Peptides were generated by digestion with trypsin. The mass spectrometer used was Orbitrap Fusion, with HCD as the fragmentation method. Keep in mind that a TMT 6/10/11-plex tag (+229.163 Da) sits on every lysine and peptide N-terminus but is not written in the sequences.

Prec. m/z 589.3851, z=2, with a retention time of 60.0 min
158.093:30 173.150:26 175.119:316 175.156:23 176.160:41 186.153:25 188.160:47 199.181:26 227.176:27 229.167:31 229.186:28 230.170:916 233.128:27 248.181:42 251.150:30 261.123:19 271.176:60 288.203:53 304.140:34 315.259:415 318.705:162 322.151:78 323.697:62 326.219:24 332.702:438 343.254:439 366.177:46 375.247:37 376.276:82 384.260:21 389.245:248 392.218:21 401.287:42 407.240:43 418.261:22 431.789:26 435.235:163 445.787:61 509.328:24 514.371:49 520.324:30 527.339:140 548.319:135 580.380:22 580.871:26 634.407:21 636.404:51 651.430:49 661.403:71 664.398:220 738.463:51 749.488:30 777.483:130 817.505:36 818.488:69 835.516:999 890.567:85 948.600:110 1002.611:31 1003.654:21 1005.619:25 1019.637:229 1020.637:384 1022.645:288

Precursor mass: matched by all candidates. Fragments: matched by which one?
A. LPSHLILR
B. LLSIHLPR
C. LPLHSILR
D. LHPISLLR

Select A (LPSHLILR). b and y ions matched in the spectrum: 18 for A, 5 for B, 12 for C and 11 for D.

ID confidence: high
Identified fragments: 835.52 is y7, 230.17 is intact tag, 343.25 is b1, 332.70 is b4^2, 315.26 is a1, 175.12 is y1, 389.25 is b5^2, 664.40 is b4, 435.24 is internal PSHL, 527.34 is b3, 548.32 is internal PSHLI, 777.48 is b5, 890.57 is b6, 322.15 is internal PSH, 661.40 is internal PSHLIL, 818.49 is y7-NH3, 323.70 is b4-H2O^2, 445.79 is b6^2, 271.18 is y2-NH3, 288.20 is y2, 738.46 is y6, 636.40 is a4, 651.43 is y5, 514.37 is y4, 401.29 is y3, 817.51 is y7-H2O, 304.14 is internal PSH-H2O, 251.15 is internal HL, 749.49 is a5, 158.09 is y1-NH3, 227.18 is internal LI, 199.18 is internal LI-CO, 580.87 is parent-NH3^2, 509.33 is b3-H2O, 326.22 is y5^2, 418.26 is y7^2, 580.38 is parent-H2O^2, 1003.65 is b7, 384.26 is y3-NH3, 634.41 is y5-NH3